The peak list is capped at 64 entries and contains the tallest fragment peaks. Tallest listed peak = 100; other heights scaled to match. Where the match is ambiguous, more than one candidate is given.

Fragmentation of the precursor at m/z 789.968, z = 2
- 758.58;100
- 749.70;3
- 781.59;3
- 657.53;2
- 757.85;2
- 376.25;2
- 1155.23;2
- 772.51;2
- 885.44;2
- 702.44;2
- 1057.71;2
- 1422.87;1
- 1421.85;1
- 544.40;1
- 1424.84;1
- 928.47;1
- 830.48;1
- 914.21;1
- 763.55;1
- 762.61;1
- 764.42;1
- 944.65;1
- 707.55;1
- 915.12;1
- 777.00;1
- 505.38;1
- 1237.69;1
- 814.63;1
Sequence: (+229.16)-SQTGVQILM(+15.99)K(+229.16) [probable, 90%]
PTMs: a TMT 6/10/11-plex tag on the N-terminus, oxidation on M9 and a TMT 6/10/11-plex tag on K10
Bonds covered: 1 of 9
Source protein: Box C/D snoRNA protein 1 (ZNHIT6, Q9NWK9)
Species: Homo sapiens
Order not shown by the fragments: S1-Q6, I7-K10
Assigned peaks:
- 749.70: y4

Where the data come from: The sample was obtained from Homo sapiens. Sample conditions: run type: fraction series; strain: Jurkat; material: cells; health: T-cell acute lymphoblastic leukemia cell line; time: 4 hours; tmt channels: vehicle (DMSO) x3, ALV1 1 µM, ALV2 1 µM; fraction: 12. Proteins were subjected to digestion with trypsin. How were the spectra acquired? On Orbitrap Fusion Lumos, using CID. The fragment scans are low resolution (about ±0.5 m/z).